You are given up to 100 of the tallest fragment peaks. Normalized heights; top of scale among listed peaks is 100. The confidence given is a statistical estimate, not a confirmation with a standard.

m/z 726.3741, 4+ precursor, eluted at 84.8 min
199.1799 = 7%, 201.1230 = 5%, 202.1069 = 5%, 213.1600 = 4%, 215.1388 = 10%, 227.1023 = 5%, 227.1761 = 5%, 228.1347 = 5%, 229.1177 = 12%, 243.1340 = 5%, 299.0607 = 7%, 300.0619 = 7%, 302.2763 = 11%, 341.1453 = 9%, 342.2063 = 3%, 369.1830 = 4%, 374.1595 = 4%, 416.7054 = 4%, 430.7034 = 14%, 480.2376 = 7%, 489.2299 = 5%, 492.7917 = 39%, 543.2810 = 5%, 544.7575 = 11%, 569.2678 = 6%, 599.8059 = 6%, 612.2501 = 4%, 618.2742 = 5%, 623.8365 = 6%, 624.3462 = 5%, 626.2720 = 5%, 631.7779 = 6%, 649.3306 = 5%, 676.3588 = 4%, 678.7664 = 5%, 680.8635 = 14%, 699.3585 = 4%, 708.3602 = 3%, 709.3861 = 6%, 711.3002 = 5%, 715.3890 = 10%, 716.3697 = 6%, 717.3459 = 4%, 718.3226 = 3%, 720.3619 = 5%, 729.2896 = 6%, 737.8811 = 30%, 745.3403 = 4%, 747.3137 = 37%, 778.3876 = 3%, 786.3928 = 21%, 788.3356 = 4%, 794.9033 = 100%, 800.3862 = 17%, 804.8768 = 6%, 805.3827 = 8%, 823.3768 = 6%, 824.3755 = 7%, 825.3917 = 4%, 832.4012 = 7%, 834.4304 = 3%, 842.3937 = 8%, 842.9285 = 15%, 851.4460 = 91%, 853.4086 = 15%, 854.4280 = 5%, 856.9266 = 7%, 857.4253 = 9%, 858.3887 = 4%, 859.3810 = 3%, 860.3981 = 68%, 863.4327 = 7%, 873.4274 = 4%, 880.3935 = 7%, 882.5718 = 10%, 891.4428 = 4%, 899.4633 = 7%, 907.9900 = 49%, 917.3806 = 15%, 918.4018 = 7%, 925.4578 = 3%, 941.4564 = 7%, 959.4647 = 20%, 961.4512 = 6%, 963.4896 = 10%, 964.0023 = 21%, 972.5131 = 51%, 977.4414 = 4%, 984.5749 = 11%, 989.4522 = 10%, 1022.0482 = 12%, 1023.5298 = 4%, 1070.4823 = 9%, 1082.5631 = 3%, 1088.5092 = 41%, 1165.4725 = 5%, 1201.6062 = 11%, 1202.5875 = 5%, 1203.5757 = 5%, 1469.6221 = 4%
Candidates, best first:
1. SGKTDEELVEIINNNFDLRPGC(cam)LLR: 99%
Mods: carbamidomethylation on C22; Elemental formula: C124H204N36O42S; Precursor error: +0.6 ppm; Intensity explained: 66%; Bond coverage: 13 of 24; Protein's organism: Ectocarpus siliculosus; Precursor neutral mass: 2901.467 Da
What each peak is: y6 at 715.3890, y8 at 984.5749, y8++ at 492.7917, y10++ at 623.8365, y11++ at 680.8635, y12++ at 737.8811, y13++ at 794.9033, y14++ at 851.4460, y15++ at 907.9900, y16++ at 972.5131, y17++ at 1022.0482, b5 at 489.2299, b6 at 618.2742, b7 at 747.3137, b7++ at 374.1595, b8 at 860.3981, b8++ at 430.7034, b9 at 959.4647, b9++ at 480.2376, b10 at 1088.5092, b10++ at 544.7575, y13-NH3++ at 786.3928, y14-NH3++ at 842.9285, y16-NH3++ at 964.0023, b8-H2O at 842.3937, b9-H2O at 941.4564, b12-NH3++ at 649.3306, a8 at 832.4012, internal II-CO at 199.1799, internal VE-CO at 201.1230, internal LV at 213.1600, internal EL-CO at 215.1388, internal II at 227.1761, internal IN at 228.1347, internal VE at 229.1177, internal EL at 243.1340

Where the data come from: The biological source of the sample is Ectocarpus siliculosus. Sample conditions: strain: Ec32; material: histones from isolated nuclei; extract: acid-extracted histones, SDS-PAGE gel band, protease digest. Enzymatic digestion was performed using trypsin. Instrument = Q Exactive HF-X; fragmentation = HCD.